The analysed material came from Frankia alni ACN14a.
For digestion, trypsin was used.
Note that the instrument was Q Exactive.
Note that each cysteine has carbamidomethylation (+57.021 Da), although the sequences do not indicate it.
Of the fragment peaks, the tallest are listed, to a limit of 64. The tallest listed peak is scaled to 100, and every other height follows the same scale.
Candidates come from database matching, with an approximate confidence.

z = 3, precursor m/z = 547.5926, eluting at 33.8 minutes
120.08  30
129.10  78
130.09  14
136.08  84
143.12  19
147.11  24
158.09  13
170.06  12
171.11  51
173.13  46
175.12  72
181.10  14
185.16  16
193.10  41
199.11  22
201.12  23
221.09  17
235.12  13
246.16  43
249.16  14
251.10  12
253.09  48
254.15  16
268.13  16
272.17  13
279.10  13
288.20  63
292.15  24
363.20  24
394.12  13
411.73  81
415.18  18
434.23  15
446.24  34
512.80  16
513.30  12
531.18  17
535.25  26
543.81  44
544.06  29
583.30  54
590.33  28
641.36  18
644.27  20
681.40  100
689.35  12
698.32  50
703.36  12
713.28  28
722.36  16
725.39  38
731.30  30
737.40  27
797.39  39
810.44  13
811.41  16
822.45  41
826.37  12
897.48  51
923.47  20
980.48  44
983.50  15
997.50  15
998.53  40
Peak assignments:
m/z 136.08: imm Y
m/z 158.09: y1-17
m/z 175.12: y1
m/z 246.16: y2
m/z 253.09: b2
m/z 292.15: y5^2+
m/z 394.12: DYD internal
m/z 446.24: y4
m/z 531.18: b4
m/z 583.30: y5
m/z 644.27: b5
m/z 698.32: y6
m/z 713.28: b6-18
m/z 731.30: b6
m/z 797.39: y7
m/z 826.37: b7-18
m/z 980.48: y9-17
m/z 997.50: y9
Ranking:
#1 HDYDLSIVDHAEAR, confident, 99%
Modified residues: none; Calculated mass: 1639.7590 Da; Mass error: -1.9 ppm; Intensity explained: 33%; Cleavages seen: 10 of 13; Source protein: ABC peptide transporter membrane component (FRAAL4839, Q0RGA8); Location: 403-416; Residues the ladder does not order: H1-D2, Y3-D4, A11-E12